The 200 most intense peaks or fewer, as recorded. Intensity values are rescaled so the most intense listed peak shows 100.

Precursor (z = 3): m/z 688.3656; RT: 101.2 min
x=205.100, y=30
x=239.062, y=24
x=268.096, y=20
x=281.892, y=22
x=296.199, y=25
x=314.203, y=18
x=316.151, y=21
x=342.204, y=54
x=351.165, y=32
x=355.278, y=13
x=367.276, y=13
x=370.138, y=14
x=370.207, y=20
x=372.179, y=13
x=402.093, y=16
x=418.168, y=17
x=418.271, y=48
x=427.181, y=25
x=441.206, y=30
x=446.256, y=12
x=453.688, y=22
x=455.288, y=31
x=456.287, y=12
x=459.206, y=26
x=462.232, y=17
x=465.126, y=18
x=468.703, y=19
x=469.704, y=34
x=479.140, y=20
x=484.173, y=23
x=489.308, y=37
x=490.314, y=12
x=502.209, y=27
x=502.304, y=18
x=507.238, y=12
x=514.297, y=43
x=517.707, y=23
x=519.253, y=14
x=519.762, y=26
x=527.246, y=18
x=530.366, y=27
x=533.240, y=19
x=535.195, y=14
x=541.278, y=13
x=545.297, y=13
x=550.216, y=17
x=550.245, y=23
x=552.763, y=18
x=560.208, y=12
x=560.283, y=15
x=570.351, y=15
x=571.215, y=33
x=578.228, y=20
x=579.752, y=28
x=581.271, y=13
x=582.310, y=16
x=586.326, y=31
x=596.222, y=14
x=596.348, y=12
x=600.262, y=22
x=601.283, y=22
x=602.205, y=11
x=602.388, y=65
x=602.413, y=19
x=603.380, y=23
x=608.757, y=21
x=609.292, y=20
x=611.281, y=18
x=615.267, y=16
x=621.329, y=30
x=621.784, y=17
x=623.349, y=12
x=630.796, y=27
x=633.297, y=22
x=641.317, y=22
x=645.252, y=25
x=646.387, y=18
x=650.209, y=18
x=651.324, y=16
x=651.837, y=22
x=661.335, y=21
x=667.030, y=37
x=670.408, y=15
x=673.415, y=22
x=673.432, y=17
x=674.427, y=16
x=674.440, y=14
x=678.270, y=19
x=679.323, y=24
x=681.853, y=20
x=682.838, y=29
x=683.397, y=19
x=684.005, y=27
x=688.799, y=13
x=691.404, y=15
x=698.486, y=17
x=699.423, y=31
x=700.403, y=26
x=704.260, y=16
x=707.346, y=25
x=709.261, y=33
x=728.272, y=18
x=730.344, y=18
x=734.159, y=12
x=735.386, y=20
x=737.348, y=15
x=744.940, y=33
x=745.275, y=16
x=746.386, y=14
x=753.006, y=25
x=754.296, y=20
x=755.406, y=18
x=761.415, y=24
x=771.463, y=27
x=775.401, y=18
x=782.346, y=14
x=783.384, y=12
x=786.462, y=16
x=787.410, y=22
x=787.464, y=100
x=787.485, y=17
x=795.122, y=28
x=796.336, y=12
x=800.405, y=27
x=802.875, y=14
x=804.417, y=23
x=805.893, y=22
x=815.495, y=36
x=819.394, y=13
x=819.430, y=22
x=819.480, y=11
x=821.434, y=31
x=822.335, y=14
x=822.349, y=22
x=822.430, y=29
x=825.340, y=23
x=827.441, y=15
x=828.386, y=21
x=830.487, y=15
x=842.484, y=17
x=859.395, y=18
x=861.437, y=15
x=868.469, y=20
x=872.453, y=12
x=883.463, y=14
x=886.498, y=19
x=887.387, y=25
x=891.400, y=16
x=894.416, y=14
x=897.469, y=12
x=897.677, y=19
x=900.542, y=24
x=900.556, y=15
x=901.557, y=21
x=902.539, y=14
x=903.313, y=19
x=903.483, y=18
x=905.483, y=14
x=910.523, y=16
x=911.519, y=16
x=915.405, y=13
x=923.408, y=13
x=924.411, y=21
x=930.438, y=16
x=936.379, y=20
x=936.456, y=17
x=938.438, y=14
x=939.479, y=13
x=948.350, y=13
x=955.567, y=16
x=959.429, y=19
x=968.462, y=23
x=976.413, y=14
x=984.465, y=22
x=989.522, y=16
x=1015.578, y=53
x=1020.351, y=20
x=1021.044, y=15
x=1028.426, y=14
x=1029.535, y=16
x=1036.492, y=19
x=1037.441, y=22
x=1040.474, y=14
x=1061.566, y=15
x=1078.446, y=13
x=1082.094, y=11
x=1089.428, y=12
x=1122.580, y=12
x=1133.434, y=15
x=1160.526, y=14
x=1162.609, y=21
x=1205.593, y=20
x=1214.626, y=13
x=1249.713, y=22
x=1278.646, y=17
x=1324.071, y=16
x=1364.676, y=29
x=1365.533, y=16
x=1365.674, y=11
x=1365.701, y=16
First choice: DILLMLSDM(+15.99)DINAIAGTLK
Estimated confidence: 99%
Modified residues: oxidation on M9 | Calculated mass: 2062.0690 Da | Precursor mass error: +2.9 ppm | Matched intensity: 18% | Backbone bonds with an ion: 12 of 18 | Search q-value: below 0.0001 | Species: Homo sapiens | Observed mass: 2062.075 Da | Order not fixed by the main ion series: D1-L3, S7-D8, G16-K19
Interpreted peaks: 314.203 = a3, 316.151 = int(LSD), 342.204 = b3, 370.207 = int(NAIA), 418.271 = y4, 455.288 = b4, 456.287 = b4 iso1, 465.126 = int(SDM(+15.99)D), 489.308 = y5, 490.314 = y5 iso1, 586.326 = b5, 602.388 = y6, 667.030 = prec-CH4SO^3+, 673.415 = y7, 682.838 = y13^2+, 699.423 = b6, 787.464 = y8, 861.437 = y16^2+, 883.463 = b8-H2O, 900.542 = y9, 1015.578 = y10, 1162.609 = y11, 1364.676 = y13, 1365.674 = y13 iso1

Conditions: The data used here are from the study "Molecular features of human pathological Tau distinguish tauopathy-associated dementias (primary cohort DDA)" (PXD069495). Sample source (organism): Homo sapiens. Sample conditions: material: cerebral cortex; clinical group: chronic traumatic encephalopathy; extract: sarkosyl-insoluble fraction. Digestion protease: trypsin. Spectra were acquired on timsTOF Pro.